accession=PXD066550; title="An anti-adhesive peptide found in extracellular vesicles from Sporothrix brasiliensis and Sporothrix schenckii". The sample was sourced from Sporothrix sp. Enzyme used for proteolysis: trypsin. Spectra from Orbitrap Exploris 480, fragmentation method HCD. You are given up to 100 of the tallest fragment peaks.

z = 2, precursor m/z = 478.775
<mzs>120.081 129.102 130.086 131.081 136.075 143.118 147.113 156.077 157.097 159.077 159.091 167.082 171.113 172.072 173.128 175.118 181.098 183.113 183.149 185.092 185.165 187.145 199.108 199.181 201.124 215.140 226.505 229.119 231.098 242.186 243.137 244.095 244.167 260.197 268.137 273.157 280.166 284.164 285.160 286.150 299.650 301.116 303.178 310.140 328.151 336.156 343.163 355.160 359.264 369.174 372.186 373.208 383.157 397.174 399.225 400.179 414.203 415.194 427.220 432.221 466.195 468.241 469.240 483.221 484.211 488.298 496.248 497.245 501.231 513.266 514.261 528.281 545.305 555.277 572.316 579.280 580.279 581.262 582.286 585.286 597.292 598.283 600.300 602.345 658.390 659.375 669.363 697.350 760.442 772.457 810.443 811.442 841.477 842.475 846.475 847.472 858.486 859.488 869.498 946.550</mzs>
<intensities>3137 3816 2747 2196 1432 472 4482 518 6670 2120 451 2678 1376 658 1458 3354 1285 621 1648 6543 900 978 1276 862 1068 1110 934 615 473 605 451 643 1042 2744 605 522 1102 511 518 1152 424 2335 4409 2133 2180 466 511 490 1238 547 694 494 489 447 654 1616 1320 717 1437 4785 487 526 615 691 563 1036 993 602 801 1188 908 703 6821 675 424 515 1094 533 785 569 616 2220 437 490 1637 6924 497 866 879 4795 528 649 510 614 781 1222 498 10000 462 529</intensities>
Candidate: [Acetyl]-KDNTVPLK
Estimated probability: 90%
Modifications: acetylation on the N-terminus | Elemental formula: C42H73N11O14 | Calculated mass: 955.5338 Da | Bonds covered: 6 of 7 | Measured neutral mass: 955.535 Da | Stretches of unproven order: D2-N3
Peak labels: 147.113 y1 | 129.102 y1-H2O | 130.086 y1-NH3 | 260.197 y2 | 400.179 b3 | 171.113 b1 | 697.350 b6 | 501.231 b4 | 582.286 b5-H2O | 372.186 a3 | 483.221 b4-H2O | 242.186 y2-H2O | 810.443 b7 | 383.157 b3-NH3 | 143.118 a1 | 600.300 b5